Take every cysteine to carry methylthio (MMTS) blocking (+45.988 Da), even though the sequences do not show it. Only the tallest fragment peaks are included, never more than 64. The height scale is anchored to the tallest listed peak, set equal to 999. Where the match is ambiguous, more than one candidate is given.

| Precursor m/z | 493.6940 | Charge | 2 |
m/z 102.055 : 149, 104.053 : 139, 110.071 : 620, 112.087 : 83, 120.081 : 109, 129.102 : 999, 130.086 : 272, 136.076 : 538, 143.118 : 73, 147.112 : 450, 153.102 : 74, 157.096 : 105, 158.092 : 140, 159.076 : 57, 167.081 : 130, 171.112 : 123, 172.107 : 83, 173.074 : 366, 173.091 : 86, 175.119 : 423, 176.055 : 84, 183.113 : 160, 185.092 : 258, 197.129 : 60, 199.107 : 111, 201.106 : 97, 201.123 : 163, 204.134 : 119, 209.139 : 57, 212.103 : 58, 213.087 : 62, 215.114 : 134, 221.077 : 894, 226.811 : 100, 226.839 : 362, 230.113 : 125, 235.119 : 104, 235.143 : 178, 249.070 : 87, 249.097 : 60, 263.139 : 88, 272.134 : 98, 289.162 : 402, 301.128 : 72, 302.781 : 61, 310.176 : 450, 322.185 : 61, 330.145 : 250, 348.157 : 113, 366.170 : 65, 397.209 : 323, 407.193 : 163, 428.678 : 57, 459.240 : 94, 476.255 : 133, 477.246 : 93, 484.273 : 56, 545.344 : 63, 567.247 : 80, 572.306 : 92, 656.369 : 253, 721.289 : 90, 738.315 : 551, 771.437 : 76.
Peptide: CVGNYDNR (fairly confident)
Calculated mass: 985.3746 Da; Precursor mass error: -1.2 ppm; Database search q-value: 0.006; Protein's organism: Homo sapiens; Precursor neutral mass: 985.373 Da
Assignments:
175.119 → y1
289.162 → y2
567.247 → y4
738.315 → y6
249.070 → b2
158.092 → y1-NH3
272.134 → y2-NH3
721.289 → y6-NH3
221.077 → a2
112.087 → immonium R-NH3
136.076 → immonium Y

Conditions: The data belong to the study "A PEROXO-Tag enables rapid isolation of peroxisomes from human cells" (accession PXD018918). Species sampled: Homo sapiens. Sample conditions: strain: HEK293T; material: whole-cell lysate; extract: none (whole-cell digest); pool: Control-PEROXO and HA-PEROXO cells combined, high pH fractionated. Peptides were generated by digestion with trypsin. The data come from Q Exactive HF-X.